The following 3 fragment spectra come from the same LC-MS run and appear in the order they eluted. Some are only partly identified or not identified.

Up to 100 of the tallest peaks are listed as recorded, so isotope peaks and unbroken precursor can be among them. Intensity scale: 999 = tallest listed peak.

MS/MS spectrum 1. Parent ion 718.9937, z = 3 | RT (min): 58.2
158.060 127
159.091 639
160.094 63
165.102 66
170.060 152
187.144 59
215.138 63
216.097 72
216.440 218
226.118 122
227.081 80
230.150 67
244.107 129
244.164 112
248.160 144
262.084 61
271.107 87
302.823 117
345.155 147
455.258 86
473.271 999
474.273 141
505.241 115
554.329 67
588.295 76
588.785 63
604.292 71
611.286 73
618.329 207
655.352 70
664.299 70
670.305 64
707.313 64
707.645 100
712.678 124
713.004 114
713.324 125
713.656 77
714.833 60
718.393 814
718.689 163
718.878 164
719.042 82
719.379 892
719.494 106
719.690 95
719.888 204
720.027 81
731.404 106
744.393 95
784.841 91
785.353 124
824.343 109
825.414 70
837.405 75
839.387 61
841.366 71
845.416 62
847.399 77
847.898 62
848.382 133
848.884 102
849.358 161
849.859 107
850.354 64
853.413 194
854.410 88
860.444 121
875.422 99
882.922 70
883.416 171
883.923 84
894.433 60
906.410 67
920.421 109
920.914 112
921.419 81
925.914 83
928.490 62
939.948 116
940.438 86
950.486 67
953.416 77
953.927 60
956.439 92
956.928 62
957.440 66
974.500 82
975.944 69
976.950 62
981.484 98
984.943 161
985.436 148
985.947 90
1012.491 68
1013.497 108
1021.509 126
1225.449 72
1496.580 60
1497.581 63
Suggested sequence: WGTLTDC(+305.07)VVMRDPQTK, very likely
Mass error: +2.3 ppm
Share of listed intensity explained: 28%
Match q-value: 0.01
Ion assignments: 248.160 is y2, 473.271 is y4, 588.295 is y5, 744.393 is y6, 974.500 is y8, 849.358 is y12++, 956.439 is y14++, 984.943 is y15++, 244.107 is b2, 345.155 is b3, 230.150 is y2-H2O, 455.258 is y4-H2O, 975.944 is y15-H2O++, 159.091 is imm. W, 160.094 is imm. W iso1, 474.273 is y4 iso1, 849.859 is y12++ iso1, 850.354 is y12++ iso2, 985.436 is y15++ iso1, 985.947 is y15++ iso2

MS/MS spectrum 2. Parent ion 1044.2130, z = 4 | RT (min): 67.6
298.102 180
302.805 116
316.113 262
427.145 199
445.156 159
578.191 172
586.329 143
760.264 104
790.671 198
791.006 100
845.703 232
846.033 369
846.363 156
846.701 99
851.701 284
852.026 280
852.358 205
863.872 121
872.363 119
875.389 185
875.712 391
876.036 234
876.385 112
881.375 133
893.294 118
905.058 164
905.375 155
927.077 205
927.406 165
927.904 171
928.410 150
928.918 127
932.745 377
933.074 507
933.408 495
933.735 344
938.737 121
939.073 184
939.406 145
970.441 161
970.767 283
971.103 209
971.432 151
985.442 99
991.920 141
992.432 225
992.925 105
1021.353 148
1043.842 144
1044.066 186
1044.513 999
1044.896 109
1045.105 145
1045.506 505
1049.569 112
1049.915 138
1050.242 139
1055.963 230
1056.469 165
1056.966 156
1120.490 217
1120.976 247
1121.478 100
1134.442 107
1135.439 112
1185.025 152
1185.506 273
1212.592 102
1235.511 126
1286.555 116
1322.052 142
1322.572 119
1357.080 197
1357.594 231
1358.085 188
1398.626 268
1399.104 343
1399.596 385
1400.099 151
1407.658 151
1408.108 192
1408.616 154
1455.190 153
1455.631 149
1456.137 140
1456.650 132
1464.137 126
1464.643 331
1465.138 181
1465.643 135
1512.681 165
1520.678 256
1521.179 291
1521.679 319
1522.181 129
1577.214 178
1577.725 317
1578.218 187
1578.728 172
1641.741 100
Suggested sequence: RAAC(+305.07)EQLHQQQQQQQEETTAATLLLQGEEEGEED, likely
Ion assignments: 578.191 is y5, 893.294 is y8, 1021.353 is y9, 1134.442 is y10, 863.872 is b12++, 991.920 is b14++, 1055.963 is b15++, 1120.490 is b16++, 1185.025 is b17++, 1235.511 is b18++, 881.375 is b20+++, 1357.080 is b21++, 905.058 is b21+++, 938.737 is b22+++, 1464.137 is b23++, 1520.678 is b24++, 1577.214 is b25++, 1398.626 is b22-H2O++, 1399.104 is b22-NH3++, 1455.631 is b23-NH3++, 298.102 is int(GEE-H2O), 316.113 is int(GEE), 445.156 is int(GEEE), 939.073 is b22+++ iso1, 939.406 is b22+++ iso2, 1056.469 is b15++ iso1, 1056.966 is b15++ iso2, 1135.439 is y10 iso1, 1399.596 is b22-NH3++ iso1, 1400.099 is b22-NH3++ iso2, 1456.137 is b23-NH3++ iso1, 1456.650 is b23-NH3++ iso2, 1464.643 is b23++ iso1, 1465.138 is b23++ iso2, 1465.643 is b23++ iso3, 1521.179 is b24++ iso1, 1521.679 is b24++ iso2, 1522.181 is b24++ iso3, 1577.725 is b25++ iso1, 1578.218 is b25++ iso2, 1578.728 is b25++ iso3

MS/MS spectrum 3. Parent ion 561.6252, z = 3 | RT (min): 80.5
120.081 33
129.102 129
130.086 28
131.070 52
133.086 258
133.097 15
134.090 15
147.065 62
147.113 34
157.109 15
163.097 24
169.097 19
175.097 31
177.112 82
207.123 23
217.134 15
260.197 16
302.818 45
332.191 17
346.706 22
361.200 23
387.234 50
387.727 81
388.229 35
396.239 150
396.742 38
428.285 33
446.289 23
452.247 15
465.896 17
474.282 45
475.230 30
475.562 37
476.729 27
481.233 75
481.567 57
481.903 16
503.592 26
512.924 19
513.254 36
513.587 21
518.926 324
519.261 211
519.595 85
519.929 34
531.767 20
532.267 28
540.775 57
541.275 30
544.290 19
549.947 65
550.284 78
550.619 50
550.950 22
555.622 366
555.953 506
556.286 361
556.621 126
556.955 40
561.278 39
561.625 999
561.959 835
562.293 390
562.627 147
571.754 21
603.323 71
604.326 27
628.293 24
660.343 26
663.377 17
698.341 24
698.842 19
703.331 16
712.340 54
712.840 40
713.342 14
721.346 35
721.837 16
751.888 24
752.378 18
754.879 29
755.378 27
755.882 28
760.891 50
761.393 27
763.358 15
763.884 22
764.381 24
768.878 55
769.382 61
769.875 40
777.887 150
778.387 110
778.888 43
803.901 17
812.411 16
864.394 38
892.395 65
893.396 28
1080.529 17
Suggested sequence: not identified

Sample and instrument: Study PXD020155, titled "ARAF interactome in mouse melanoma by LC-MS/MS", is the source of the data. The sample originates from Mus musculus. Sample details: strain: NRAS-mutated mouse melanoma cells; material: cultured melanoma cells; medium: HAM F-12 with 10% fetal bovine serum; extract: anti-ARAF immunoprecipitation, on-bead tryptic digest. Protein cleavage by trypsin. Run on Q Exactive HF-X, fragmented with HCD.